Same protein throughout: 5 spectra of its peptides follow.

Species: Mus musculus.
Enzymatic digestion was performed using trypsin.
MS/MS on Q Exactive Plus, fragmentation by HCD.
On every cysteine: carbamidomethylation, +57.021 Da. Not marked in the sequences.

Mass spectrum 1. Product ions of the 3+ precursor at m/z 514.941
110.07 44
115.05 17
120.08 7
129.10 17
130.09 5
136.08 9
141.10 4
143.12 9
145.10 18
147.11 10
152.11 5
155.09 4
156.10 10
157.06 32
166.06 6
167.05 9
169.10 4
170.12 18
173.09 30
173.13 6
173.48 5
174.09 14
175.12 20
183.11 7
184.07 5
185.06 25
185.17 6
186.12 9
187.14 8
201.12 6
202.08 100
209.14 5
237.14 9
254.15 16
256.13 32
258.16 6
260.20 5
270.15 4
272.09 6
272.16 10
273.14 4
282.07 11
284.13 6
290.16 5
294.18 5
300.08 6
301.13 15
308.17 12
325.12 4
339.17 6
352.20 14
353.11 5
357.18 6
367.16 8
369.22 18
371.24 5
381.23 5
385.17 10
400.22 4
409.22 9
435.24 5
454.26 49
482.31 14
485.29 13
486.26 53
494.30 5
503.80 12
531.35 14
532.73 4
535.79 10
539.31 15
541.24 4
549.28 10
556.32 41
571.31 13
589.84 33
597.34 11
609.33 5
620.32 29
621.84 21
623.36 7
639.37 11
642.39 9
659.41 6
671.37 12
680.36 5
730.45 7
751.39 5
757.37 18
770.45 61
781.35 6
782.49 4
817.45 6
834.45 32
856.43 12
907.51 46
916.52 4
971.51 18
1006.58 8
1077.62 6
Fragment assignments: 175.12 (y1), 435.24 (y3), 549.28 (y4), 620.32 (y5), 834.45 (y6), 971.51 (y7), 486.26 (y7++), 535.79 (y8++), 571.31 (y9++), 621.84 (y10++), 671.37 (y11++), 202.08 (b2), 258.16 (y2-CH4SO), 485.29 (y4-CH4SO), 556.32 (y5-CH4SO), 770.45 (y6-CH4SO), 907.51 (y7-CH4SO), 454.26 (y7-CH4SO++), 1006.58 (y8-CH4SO), 503.80 (y8-CH4SO++), 1077.62 (y9-CH4SO), 539.31 (y9-CH4SO++), 589.84 (y10-CH4SO++), 639.37 (y11-CH4SO++), 184.07 (b2-H2O), 185.06 (b2-NH3), 284.13 (b3-NH3), 385.17 (b4-NH3), 174.09 (a2), 254.15 (int(VTA-H2O)), 272.16 (int(VTA)), 308.17 (int(AVH)), 400.22 (int(K(+86.04)AN)), 409.22 (int(TAVH)), 110.07 (imm(H))
Rank 1: SNVTAVHK(+86.04)ANIM(+15.99)R (prob. 0.90)

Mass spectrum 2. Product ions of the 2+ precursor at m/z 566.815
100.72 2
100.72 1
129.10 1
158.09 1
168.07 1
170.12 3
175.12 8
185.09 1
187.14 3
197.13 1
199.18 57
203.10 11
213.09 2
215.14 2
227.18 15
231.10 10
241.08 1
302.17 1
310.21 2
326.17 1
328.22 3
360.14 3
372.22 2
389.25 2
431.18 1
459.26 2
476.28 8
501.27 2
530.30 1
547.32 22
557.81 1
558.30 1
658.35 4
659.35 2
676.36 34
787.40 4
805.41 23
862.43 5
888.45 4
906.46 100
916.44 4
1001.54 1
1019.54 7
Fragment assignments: 175.12 (y1), 389.25 (y2), 476.28 (y3), 547.32 (y4), 676.36 (y5), 805.41 (y6), 906.46 (y7), 1019.54 (y8), 227.18 (b2), 328.22 (b3), 158.09 (y1-NH3), 372.22 (y2-NH3), 459.26 (y3-NH3), 658.35 (y5-H2O), 787.40 (y6-H2O), 888.45 (y7-H2O), 501.27 (y8-H2O++), 310.21 (b3-H2O), 199.18 (a2), 557.81 (precursor-H2O++), 187.14 (int(IT-CO)), 197.13 (int(IT-H2O)), 203.10 (int(TE-CO)), 213.09 (int(TE-H2O)), 215.14 (int(IT)), 231.10 (int(TE)), 302.17 (int(SK(+86.04))), 360.14 (int(TEE)), 431.18 (int(TEEA))
Rank 1: LITEEASK(+86.04)R (prob. 0.90)

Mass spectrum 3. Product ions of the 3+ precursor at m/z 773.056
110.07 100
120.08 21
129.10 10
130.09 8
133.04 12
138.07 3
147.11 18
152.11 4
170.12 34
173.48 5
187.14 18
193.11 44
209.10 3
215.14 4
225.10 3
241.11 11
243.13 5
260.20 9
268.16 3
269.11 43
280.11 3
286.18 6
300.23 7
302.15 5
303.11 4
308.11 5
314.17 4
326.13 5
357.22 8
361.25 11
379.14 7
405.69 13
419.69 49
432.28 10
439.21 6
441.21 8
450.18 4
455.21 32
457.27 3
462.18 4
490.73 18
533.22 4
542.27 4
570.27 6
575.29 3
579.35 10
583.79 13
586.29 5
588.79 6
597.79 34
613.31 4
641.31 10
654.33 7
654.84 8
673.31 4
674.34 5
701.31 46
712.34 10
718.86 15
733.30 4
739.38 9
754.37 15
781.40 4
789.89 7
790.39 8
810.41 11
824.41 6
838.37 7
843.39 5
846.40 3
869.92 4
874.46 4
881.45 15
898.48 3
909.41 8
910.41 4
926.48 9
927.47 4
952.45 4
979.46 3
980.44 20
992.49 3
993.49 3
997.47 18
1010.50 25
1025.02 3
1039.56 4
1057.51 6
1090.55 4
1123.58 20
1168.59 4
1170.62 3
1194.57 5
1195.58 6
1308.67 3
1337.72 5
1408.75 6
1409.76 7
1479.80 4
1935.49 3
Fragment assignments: 147.11 (y1), 260.20 (y2), 361.25 (y3), 432.28 (y4), 579.35 (y5), 739.38 (y6), 810.41 (y7), 881.45 (y8), 1010.50 (y9), 1123.58 (y10), 1337.72 (y11), 1408.75 (y12), 1479.80 (y13), 1025.02 (y18++), 1090.55 (y19++), 269.11 (b2), 326.13 (b3), 439.21 (b4), 586.29 (b5), 701.31 (b6), 838.37 (b7), 419.69 (b7++), 909.41 (b8), 455.21 (b8++), 980.44 (b9), 490.73 (b9++), 1194.57 (b10), 597.79 (b10++), 654.33 (b11++), 718.86 (b12++), 754.37 (b13++), 789.89 (b14++), 129.10 (y1-H2O), 130.09 (y1-NH3), 992.49 (y9-H2O), 588.79 (b10-H2O++), 241.11 (a2), 673.31 (a6), 952.45 (a9), 187.14 (int(TI-CO)), 209.10 (int(HA)), 215.14 (int(TI)), 243.13 (int(IE)), 280.11 (int(CF-CO)), 286.18 (int(AK(+86.04))), 303.11 (int(AAC)), 308.11 (int(CF)), 314.17 (int(IEA)), 357.22 (int(AAK(+86.04))), 379.14 (int(ACF)), 450.18 (int(AACF)), 457.27 (int(K(+86.04)IE)), 110.07 (imm(H)), 120.08 (imm(F)), 133.04 (imm(C(cam))), 654.84 (b11++ isotope), 790.39 (b14++ isotope), 993.49 (y9-H2O isotope), 1195.58 (b10 isotope), 1409.76 (y12 isotope)
Rank 1: HMGLFDHAAK(+86.04)IEAACFATIK (prob. 0.90)

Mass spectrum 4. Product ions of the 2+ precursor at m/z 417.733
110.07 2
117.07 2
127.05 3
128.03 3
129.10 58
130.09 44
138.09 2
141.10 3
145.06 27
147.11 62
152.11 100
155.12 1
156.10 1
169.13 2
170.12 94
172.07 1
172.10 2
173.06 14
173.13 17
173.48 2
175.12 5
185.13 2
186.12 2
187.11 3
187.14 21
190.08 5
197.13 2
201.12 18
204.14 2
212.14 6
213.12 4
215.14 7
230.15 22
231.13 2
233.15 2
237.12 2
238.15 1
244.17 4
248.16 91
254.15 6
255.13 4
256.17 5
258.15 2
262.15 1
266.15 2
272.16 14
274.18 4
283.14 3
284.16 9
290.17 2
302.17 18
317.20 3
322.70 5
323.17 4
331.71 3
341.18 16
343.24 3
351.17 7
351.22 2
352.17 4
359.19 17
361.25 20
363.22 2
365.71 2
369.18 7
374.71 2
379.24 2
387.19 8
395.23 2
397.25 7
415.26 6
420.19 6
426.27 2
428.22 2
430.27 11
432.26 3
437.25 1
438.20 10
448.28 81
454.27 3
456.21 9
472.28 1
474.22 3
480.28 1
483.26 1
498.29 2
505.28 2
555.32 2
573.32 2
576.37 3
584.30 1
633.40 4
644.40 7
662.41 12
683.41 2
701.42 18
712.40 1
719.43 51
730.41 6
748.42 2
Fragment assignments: 147.11 (y1), 248.16 (y2), 361.25 (y3), 448.28 (y4), 662.41 (y5), 331.71 (y5++), 719.43 (y6), 173.06 (b2), 387.19 (b3), 474.22 (b4), 129.10 (y1-H2O), 130.09 (y1-NH3), 230.15 (y2-H2O), 231.13 (y2-NH3), 343.24 (y3-H2O), 430.27 (y4-H2O), 644.40 (y5-H2O), 322.70 (y5-H2O++), 701.42 (y6-H2O), 351.22 (y6-H2O++), 369.18 (b3-H2O), 456.21 (b4-H2O), 145.06 (a2), 359.19 (a3), 173.13 (int(SL-CO)), 187.14 (int(LT-CO)), 197.13 (int(LT-H2O)), 201.12 (int(SL)), 215.14 (int(LT)), 244.17 (int(GK(+86.04)-CO)), 272.16 (int(GK(+86.04))), 274.18 (int(K(+86.04)S-CO)), 284.16 (int(K(+86.04)S-H2O)), 302.17 (int(K(+86.04)S)), 397.25 (int(K(+86.04)SL-H2O)), 415.26 (int(K(+86.04)SL)), 472.28 (int(GK(+86.04)SL))
Rank 1: DGK(+86.04)SLTK (prob. 0.90)

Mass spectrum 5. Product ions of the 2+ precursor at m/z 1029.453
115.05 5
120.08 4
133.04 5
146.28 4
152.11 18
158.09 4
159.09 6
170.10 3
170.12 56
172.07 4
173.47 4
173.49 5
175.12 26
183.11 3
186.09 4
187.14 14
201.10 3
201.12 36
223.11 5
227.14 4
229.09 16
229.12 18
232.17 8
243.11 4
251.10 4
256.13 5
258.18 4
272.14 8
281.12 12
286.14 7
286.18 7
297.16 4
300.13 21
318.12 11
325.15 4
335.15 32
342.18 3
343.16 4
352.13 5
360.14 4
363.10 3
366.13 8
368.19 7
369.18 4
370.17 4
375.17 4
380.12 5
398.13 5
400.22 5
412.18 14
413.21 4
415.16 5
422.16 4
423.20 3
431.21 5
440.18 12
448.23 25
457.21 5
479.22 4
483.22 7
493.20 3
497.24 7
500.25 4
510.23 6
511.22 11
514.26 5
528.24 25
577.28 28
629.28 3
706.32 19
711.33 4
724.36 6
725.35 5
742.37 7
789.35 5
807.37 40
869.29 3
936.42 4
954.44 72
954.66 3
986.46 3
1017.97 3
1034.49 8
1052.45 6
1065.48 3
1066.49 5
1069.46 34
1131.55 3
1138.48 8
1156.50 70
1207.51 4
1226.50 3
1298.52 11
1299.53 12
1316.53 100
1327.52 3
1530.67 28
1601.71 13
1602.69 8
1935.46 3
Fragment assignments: 175.12 (y1), 335.15 (y2), 448.23 (y3), 577.28 (y4), 706.32 (y5), 807.37 (y6), 954.44 (y7), 1069.46 (y8), 1156.50 (y9), 1316.53 (y10), 1530.67 (y11), 1601.71 (y12), 229.12 (b2), 286.14 (b3), 343.16 (b4), 457.21 (b5), 528.24 (b6), 742.37 (b7), 158.09 (y1-NH3), 318.12 (y2-NH3), 431.21 (y3-NH3), 789.35 (y6-H2O), 936.42 (y7-H2O), 1052.45 (y8-NH3), 1138.48 (y9-H2O), 1298.52 (y10-H2O), 325.15 (b4-H2O), 440.18 (b5-NH3), 510.23 (b6-H2O), 511.22 (b6-NH3), 724.36 (b7-H2O), 725.35 (b7-NH3), 201.12 (a2), 115.05 (int(GG)), 172.07 (int(GN)), 186.09 (int(NA)), 229.09 (int(GGN)), 243.11 (int(GNA)), 258.18 (int(AK(+86.04)-CO)), 286.18 (int(AK(+86.04))), 300.13 (int(GGNA)), 342.18 (int(LGGN)), 360.14 (int(TEE)), 363.10 (int(CSD)), 375.17 (int(K(+86.04)C)), 400.22 (int(NAK(+86.04))), 120.08 (imm(F)), 133.04 (imm(C(cam))), 1299.53 (y10-H2O isotope)
Rank 1: DLGGNAK(+86.04)CSDFTEEICR (prob. 0.90)

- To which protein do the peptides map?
  Isocitrate dehydrogenase [NAD] subunit alpha, mitochondrial (Idh3a, Q9D6R2).

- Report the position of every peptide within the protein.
  LITEEASKR (170-178), SNVTAVHKANIMR (193-205), HMGLFDHAAKIEAACFATIK (317-336), DGKSLTK (337-343), DLGGNAKCSDFTEEICR (344-360).

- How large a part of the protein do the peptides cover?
  Residue count: 66 covered of 366 total (18%).